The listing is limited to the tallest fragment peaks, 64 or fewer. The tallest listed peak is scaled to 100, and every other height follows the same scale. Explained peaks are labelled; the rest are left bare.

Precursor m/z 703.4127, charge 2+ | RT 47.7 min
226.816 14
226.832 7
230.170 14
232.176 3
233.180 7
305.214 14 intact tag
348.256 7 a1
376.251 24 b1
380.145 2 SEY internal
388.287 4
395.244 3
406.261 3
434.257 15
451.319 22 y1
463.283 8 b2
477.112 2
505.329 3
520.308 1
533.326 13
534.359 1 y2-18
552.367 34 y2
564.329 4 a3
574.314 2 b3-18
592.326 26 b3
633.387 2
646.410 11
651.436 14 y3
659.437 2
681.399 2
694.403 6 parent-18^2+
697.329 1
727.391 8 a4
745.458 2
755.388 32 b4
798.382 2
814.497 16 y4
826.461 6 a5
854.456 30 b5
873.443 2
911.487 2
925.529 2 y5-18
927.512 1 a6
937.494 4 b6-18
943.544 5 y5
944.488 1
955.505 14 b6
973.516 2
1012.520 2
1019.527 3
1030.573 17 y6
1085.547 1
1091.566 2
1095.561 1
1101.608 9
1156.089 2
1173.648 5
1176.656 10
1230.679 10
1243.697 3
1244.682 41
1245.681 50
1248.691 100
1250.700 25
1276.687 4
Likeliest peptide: (+304.21)-ASEYVTK(+304.21)
Conf.: 0.99
Elemental formula: C51[13C]14H106N10[15N]4O19 | Theoretical neutral mass: 1404.8110 Da | Precursor mass error: -0.1 ppm | Intensity explained: 43% | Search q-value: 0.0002 | Taxon: Bdellovibrio bacteriovorus | Neutral mass: 1404.811 Da | Residues whose order the peaks leave open: none

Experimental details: Taxon: Bdellovibrio bacteriovorus HD100. Recorded for this sample: strain: HD100 and K-12 MG1655; material: cell pellet; genotype: wild type; medium: Ca/HEPES buffer. The digestion used trypsin. Instrument = Orbitrap Fusion Lumos.